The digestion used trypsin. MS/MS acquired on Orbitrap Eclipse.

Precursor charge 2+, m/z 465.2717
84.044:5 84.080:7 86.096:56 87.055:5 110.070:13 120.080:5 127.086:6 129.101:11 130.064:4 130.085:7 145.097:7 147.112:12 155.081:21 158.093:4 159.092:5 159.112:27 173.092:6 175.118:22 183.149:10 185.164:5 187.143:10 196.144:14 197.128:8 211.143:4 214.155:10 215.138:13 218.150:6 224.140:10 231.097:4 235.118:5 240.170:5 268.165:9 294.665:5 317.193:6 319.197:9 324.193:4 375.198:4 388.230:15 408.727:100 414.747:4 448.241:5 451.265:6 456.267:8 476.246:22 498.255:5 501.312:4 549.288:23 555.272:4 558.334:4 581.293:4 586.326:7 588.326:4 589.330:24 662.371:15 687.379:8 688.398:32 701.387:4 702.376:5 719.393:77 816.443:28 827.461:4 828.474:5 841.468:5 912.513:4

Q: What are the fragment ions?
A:
* 147.11 = y1 +K
* 218.15 = y2 +A
* 319.20 = y3 +T
* 448.24 = y4 +E
* 549.29 = y5 +T
* 662.37 = y6 +I
* 719.39 = y7 +G
* 816.44 = y8 +P
* 408.73 = y8^2+
* 211.14 = b2 +LP
* 268.17 = b3 +G
* 129.10 = y1-H2O
* 130.09 = y1-NH3
* 701.39 = y7-H2O
* 183.15 = a2
* 240.17 = a3
* 456.27 = p-H2O^2+
* 127.09 = int PG-CO
* 145.10 = int TA-CO
* 155.08 = int PG
* 173.09 = int TA
* 187.14 = int IT-CO
* 197.13 = int IT-H2O
* 215.14 = int IT
* 231.10 = int TE
* 498.26 = int PGITE
* 84.04 = imm(E-H2O)
* 84.08 = imm(K-NH3)
* 86.10 = imm(L/I)

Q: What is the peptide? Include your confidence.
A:
1. LPGITETAK (confidence 90%)

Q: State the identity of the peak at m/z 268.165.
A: The identity of the m/z 268.165 peak is b3: the first 3 residues (LPG), charge 1+.

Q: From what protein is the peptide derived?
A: Succinate dehydrogenase [ubiquinone] flavoprotein subunit, mitochondrial (TGME49_215590, A0A125YI83), residues 396 to 404.